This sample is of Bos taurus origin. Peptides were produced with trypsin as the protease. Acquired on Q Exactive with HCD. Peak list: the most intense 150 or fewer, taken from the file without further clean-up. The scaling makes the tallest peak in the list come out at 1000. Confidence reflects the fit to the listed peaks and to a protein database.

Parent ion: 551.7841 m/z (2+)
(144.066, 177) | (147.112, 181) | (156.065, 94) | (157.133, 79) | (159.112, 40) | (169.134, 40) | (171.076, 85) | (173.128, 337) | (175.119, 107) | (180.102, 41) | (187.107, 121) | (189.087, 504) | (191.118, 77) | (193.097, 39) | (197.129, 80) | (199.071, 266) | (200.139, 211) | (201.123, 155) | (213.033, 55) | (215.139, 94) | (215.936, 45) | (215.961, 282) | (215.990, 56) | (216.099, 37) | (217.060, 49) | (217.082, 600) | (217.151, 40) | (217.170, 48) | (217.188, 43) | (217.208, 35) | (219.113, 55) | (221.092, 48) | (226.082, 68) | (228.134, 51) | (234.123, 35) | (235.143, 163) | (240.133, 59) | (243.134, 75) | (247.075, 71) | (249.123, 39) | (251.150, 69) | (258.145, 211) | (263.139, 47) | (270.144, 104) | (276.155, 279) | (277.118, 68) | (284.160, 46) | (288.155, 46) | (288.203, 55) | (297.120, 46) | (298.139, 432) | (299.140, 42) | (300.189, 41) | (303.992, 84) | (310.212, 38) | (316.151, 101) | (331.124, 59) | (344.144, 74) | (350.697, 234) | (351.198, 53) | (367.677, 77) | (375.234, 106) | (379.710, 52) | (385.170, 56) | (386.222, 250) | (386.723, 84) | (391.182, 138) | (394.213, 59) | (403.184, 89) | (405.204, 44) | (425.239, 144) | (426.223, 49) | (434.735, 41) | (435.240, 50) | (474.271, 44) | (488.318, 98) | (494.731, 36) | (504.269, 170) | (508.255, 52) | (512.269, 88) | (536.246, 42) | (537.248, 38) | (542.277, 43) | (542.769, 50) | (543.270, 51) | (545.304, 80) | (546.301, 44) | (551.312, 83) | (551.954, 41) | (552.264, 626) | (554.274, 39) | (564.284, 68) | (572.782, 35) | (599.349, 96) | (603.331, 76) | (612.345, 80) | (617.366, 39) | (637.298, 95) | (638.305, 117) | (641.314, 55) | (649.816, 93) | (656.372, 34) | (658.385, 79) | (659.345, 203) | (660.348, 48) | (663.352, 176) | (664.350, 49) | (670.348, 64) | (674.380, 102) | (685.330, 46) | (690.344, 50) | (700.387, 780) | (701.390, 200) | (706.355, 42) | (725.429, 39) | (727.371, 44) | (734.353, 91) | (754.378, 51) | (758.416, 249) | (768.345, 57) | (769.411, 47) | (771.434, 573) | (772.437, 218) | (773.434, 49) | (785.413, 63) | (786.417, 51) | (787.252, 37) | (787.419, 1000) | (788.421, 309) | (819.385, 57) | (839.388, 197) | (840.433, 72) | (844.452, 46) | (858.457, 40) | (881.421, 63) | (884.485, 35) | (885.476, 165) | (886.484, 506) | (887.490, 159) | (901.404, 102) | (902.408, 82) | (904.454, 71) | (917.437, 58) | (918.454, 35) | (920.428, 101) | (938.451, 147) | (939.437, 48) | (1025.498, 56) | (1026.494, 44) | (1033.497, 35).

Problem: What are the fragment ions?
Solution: 787.419 is y7 | 700.387 is y6 | 217.082 is b2 | 886.484 is y8 | 189.087 is a2 | 298.139 is b3-H2O | 173.128 is int. TV-CO | 788.421 is y7 isotope | 276.155 is y2 | 199.071 is b2-H2O | 350.697 is y6^2+ | 258.145 is y2-H2O | 701.390 is y6 isotope | 147.112 is y1 | 504.269 is y4 | 887.490 is y8 isotope | 201.123 is int. TV | 938.451 is b9-H2O | 425.239 is int. PVLD | 391.182 is y3 | 187.107 is int. VS | 316.151 is b3 | 403.184 is b4 | 197.129 is int. PV | 603.331 is y5 | 394.213 is y7^2+ | 385.170 is b4-H2O | 351.198 is y6^2+ isotope | 543.270 is precursor-NH3^2+ | 769.411 is y7-H2O | 288.155 is a3 | 284.160 is int. VSP | 299.140 is b3-H2O isotope | 169.134 is int. PV-CO | 159.112 is int. VS-CO | 310.212 is int. PVL

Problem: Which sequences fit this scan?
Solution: DTVSPVLDEK (99%)